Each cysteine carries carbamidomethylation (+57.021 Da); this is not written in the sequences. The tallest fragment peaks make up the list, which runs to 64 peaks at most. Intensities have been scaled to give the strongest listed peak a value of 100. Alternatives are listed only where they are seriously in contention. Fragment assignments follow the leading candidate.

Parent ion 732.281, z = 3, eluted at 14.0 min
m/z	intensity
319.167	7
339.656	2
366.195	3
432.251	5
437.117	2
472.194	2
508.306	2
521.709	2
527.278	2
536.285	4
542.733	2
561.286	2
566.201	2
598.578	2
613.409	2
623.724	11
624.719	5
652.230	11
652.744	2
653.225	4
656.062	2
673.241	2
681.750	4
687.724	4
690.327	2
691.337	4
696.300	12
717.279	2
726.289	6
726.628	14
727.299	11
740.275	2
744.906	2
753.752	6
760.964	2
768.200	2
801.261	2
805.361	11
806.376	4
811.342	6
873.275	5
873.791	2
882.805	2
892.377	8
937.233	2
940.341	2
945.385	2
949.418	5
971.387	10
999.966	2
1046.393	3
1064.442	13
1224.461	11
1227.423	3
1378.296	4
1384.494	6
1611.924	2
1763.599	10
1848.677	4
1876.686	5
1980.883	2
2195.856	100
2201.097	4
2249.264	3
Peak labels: {"y3": 319.167, "b6-H2O(2+)": 339.656, "y4": 432.251, "b5": 536.285, "y5": 561.286, "b9(2+)": 566.201, "b10(2+)": 623.724, "b11(2+)": 652.230, "y6": 690.327, "b6": 696.300, "precursor-H2O(3+)": 726.289, "precursor-H2O(3+) isotope": 726.628, "y7": 805.361, "b7": 811.342, "y8": 892.377, "y9": 949.418, "b8": 971.387, "y10": 1064.442, "y11": 1224.461, "y12": 1384.494, "b15": 1763.599, "a16": 1848.677, "b16": 1876.686}
Call: IHDGICDCCDGSDEEIN[Deamidated]GK (prob. 95%)
Elemental formula: C84H131N25O38S3; Monoisotopic mass: 2193.8249 Da; Explained intensity: 44%; Backbone bonds with an ion: 12 of 18; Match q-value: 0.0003; Order taken from the database: I1-I5, N17-K19

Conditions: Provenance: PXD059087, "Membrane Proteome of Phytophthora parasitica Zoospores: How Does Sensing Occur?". Sample organism: Phytophthora nicotianae. The peptides come from proteins digested with trypsin. The data come from timsTOF Pro.